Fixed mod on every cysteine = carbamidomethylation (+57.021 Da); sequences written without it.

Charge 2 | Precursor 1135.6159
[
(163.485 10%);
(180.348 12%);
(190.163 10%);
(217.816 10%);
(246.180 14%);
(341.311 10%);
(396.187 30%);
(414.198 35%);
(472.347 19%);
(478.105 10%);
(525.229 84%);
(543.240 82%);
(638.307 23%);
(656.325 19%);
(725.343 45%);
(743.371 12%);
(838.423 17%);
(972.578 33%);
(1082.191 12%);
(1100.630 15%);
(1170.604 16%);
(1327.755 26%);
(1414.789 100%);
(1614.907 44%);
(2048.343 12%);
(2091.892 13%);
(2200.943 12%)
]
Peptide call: [Acetyl]-VGNTELSISNLQSADQVLLVK, fairly confident, 85%; or none of these, doubtful, 15%
PTMs: acetylation on the N-terminus
Monoisotopic mass: 2269.2165 Da
Bonds covered: 9 of 20
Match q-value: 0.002
Neutral mass: 2269.217 Da
Fragment matches: 246.18 y2; 396.19 b4-H2O; 414.20 b4; 472.35 y4; 525.23 b5-H2O; 543.24 b5; 638.31 b6-H2O; 656.33 b6; 725.34 b7-H2O; 838.42 b8-H2O; 972.58 y9; 1100.63 y10; 1170.60 b11; 1327.76 y12; 1414.79 y13; 1614.91 y15

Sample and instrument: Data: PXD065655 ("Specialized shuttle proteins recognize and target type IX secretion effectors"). The sample analysed here came from Flavobacterium johnsoniae. Sample details: strain: CJ1827 (streptomycin-resistant derivative of ATCC 17061); material: cell lysate; medium: Casitone Yeast Extract (CYE); extract: anti-GFP co-immunoprecipitation after DSSO cross-linking. Peptides were generated by digestion with trypsin. Data acquired on Q Exactive Plus. Processing: isotope clusters collapsed and converted to charge 1; other peaks left as measured.